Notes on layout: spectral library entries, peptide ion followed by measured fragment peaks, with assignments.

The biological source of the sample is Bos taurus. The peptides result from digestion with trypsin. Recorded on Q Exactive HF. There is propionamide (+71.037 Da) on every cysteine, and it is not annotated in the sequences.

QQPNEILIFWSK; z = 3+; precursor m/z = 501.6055
120.0810	68 imm. F
129.1023	61 y1-H2O
132.9624	17
147.1123	59 y1
159.0917	33 imm. W
175.0869	23
175.1191	27
187.1440	38
199.1805	40
212.1024	29 internal PN
234.1445	57 y2
240.0972	24 b2-NH3
247.1244	22
257.1227	38 b2
300.1529	28
335.1728	24
341.1441	100 internal PNE
420.2264	31 y3
454.2279	27 internal PNEI
464.2178	25
537.2131	18
567.2944	84 y4
577.3005	40
579.2494	33 b5-H2O
597.2611	89 b5
680.3773	67 y5
681.3713	30
690.3879	46
710.3447	23 b6
793.4610	94 y6
1208.7134	23
Probability: 0.99

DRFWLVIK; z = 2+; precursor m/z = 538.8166
84.0449	4
84.0811	20 imm. K-NH3
86.0968	100 imm. L/I
102.0551	3
104.0529	3
110.0715	6
120.0807	14 imm. F
129.1022	36 y1-H2O
130.0652	3
130.0862	25 y1-NH3
136.0758	11
143.1178	4
147.1127	53 y1
175.1187	9
185.1646	3 internal LV-CO
201.1241	5
213.1594	3 internal LV
229.1189	4
242.1852	5 y2-H2O
255.1085	6 b2-NH3
260.1971	23 y2
272.1356	5 b2
303.5747	4
337.1767	3
345.6890	7
359.2656	4 y3
359.6878	4 b5²⁺
481.3026	14 y7²⁺
511.3418	6
521.2409	3
522.2297	5
605.2811	6 b4
690.3658	3
702.4036	4
718.3669	32 b5
789.4355	14 a6
805.4921	4 y6
817.4330	51 b6
902.5204	8 a7
930.5245	11 b7
Probability: 0.99

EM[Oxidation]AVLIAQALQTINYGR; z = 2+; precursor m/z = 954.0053
136.0758	25 imm. Y
147.1124	17
159.0919	15
169.1331	21
175.1192	26 y1
201.1229	17
232.1403	18 y2
259.0744	29 b2-H2O
277.0862	16 b2
325.1867	16
330.1118	62 b3-H2O
334.1545	22
348.1219	36 b3
401.1833	36
429.1776	47 b4-H2O
447.1920	23 b4
509.2457	30 y4
542.2604	15 b5-H2O
560.2717	25 b5
646.3514	28
649.3617	20
723.3672	21 y6
768.3702	26
775.3940	23
851.4284	23 y7
857.4568	14
874.4606	38
936.4610	15
964.5120	40 y8
1035.5420	41 y9
1087.5551	19
1163.6055	35 y10
1171.5631	15
1234.6484	100 y11
1297.6996	46
1347.7354	64 y12
1460.8165	51 y13
1462.7871	25
1493.8350	40
1559.9104	17 y14
Probability: 0.99

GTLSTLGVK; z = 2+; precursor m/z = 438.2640
70.0660	8
72.0813	18 imm. V
73.4328	7
74.0607	13 imm. T
76.0555	7
81.9920	8
84.0448	10
84.0813	9 imm. K-NH3
86.0602	12
86.0968	100 imm. L/I
93.5579	8
93.7828	7
113.0712	13
120.0809	12
130.0862	12 y1-NH3
131.0813	28 a2
147.1129	16 y1
159.0756	17 b2
212.9747	28
221.1279	68
249.1236	15
254.1512	13 b3-H2O
303.2015	12 y3
303.5576	8
323.1063	9
429.2540	8 p-H2O²⁺
499.2989	15
517.3324	10 y5
604.3621	45 y6
628.3375	36
717.4478	21 y7
Probability: 0.99

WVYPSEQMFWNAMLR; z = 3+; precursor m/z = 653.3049
136.0755	72 imm. Y
143.0818	14
143.1182	19
147.1125	38
157.1334	16
159.0912	75 imm. W
171.1126	31
173.1285	14
175.1184	53 y1
185.1646	16
187.1448	16
197.1281	18
199.1802	15
201.1232	32
213.1587	14
229.1174	18
233.1638	19
241.1328	14
258.1089	19 internal EQ
258.1600	32 a2
286.1548	24 b2
288.2027	21 y2
303.5686	22
419.2422	24 y3
442.1920	20 internal PSEQ
490.2782	35 y4
604.3237	61 y5
648.3446	26
685.2963	16
764.9100	14
790.3989	100 y6
798.3712	16
827.4622	19
838.4415	15
852.4364	32
890.4013	25 b7
937.4658	64 y7
994.5115	16
1021.4457	14 b8
1068.4960	22 y8
Probability: 0.99

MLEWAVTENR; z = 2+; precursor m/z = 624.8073
101.0716	21
102.0558	12 imm. E
104.0533	20 imm. M
110.0714	26
120.0808	47
129.1024	59
130.0862	25
136.0759	28
143.1179	16 internal AV-CO
147.1129	33
159.0929	10 imm. W
171.1127	12 internal AV
172.1154	19
175.1189	35 y1
186.1243	10
201.1240	14 internal VT
212.1020	9
212.9541	21
212.9734	20
212.9943	11
213.1580	10
215.1394	17
217.1362	100 a2
228.1332	11
244.0920	11 internal EN
245.1317	62 b2
260.2009	11
289.1613	20 y2
374.1742	29 b3
509.2861	10
519.2529	31 y4
618.3195	40 y5
674.3485	15
689.3551	53 y6
745.3407	10
845.4484	10
875.4338	63 y7
986.4774	12 y8-H2O
989.4582	14
1004.4800	35 y8
Probability: 0.99